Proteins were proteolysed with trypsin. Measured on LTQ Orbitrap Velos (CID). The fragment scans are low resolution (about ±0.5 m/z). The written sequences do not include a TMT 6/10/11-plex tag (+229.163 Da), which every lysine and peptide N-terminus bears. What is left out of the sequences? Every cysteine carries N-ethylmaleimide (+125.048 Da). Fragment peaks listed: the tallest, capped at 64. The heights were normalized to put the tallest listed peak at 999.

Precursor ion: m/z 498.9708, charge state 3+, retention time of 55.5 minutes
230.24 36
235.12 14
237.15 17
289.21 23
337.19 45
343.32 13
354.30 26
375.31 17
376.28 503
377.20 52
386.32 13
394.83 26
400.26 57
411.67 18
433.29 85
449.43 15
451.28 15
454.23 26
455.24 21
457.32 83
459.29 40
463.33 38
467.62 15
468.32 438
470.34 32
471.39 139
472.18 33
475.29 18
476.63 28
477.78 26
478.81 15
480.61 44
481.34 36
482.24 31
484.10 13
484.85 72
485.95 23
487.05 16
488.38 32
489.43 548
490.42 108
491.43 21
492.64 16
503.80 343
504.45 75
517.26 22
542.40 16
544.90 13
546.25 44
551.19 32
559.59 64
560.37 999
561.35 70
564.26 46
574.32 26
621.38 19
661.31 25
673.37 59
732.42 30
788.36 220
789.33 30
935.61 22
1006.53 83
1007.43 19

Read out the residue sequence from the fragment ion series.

The precursor at m/z 498.9708, charge 3+, has a neutral mass of 1493.891 Da.

The y series is read from the C-terminus and starts from water plus a proton (19.018):
y1 376.28: +357.26 = K(+229.16)
y2 489.43: +113.15 = L/I
y3 560.37: +70.94 = A
Taking the last y ion from MH+ leaves 934.53 = an unassigned stretch

b ions in order from the N-terminus, measured from a proton (1.007):
b? 517.26: +516.25 = maybe M + R, or T + W, after taking off the terminal +229.16; order not shown
b? 574.32: +57.06 = G
b? 673.37: +99.05 = V
b? 788.36: +114.99 = D
b? 935.61: +147.25 = F
b? 1006.53: +70.92 = A
The whole peptide (MH+ - H2O) lies 470.36 above the last b ion, matching maybe K(+229.16) + L/I; order not shown

Result: [516.25 Da]GVDFALK, incomplete where a mass is shown. L is written for L/I.

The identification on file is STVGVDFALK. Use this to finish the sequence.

(tmt)-STV weighs 516.311, for the gap of 516.25.
Total: 1493.886 Da calculated, 1493.891 Da from the precursor.

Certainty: confident, 99%
Fragment ions:
| m/z | ion |
|---|---|
| 289.21 | a1 |
| 337.19 | b5^2 |
| 354.30 | y4^2 |
| 376.28 | y1 |
| 377.20 | y1 M+1 |
| 394.83 | b6^2 |
| 400.26 | b2-H2O |
| 468.32 | b7^2 |
| 471.39 | y2-H2O |
| 489.43 | y2 |
| 490.42 | y2 M+1 |
| 503.80 | b8^2 |
| 517.26 | b3 |
| 560.37 | y3 |
| 561.35 | y3 M+1 |
| 574.32 | b4 |
| 673.37 | b5 |
| 788.36 | b6 |
| 789.33 | b6 M+1 |
| 935.61 | b7 |
| 1006.53 | b8 |
| 1007.43 | b8 M+1 |